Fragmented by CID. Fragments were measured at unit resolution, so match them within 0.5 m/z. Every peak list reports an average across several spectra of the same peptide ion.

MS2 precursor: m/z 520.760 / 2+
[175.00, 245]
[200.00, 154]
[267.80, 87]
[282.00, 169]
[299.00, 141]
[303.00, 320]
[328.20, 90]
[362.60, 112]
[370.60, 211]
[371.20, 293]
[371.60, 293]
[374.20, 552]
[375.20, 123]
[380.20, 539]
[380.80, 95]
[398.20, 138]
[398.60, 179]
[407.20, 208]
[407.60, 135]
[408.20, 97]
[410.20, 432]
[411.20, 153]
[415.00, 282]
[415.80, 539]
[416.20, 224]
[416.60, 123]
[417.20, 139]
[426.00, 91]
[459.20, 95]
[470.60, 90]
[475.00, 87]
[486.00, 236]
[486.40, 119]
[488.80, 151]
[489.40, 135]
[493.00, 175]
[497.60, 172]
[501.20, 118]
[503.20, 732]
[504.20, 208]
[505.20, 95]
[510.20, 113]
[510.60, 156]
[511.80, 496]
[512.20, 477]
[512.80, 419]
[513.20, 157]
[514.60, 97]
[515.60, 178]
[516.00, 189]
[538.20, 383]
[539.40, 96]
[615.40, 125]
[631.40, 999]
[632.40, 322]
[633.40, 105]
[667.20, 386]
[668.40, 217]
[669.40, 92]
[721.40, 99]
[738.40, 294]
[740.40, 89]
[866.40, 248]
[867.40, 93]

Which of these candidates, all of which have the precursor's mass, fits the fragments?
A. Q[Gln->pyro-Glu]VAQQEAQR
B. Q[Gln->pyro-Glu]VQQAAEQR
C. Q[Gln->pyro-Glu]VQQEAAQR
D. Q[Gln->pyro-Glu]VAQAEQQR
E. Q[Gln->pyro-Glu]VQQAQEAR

A: Q[Gln->pyro-Glu]VAQQEAQR. Series b and y, matched ions: 13 for A, 7 for B, 7 for C, 9 for D and 6 for E.

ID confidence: confident
Explained peaks: 631.40: y5, 503.20: y4, 374.20: y3, 380.20: y6++, 415.80: y7++, 511.80: precursor-H2O++, 410.20: b4, 667.20: b6, 538.20: b5, 632.40: y5 isotope, 303.00: y2, 738.40: b7, 866.40: b8, 175.00: y1, 504.20: y4 isotope, 282.00: b3, 411.20: b4 isotope, 375.20: y3 isotope, 867.40: b8 isotope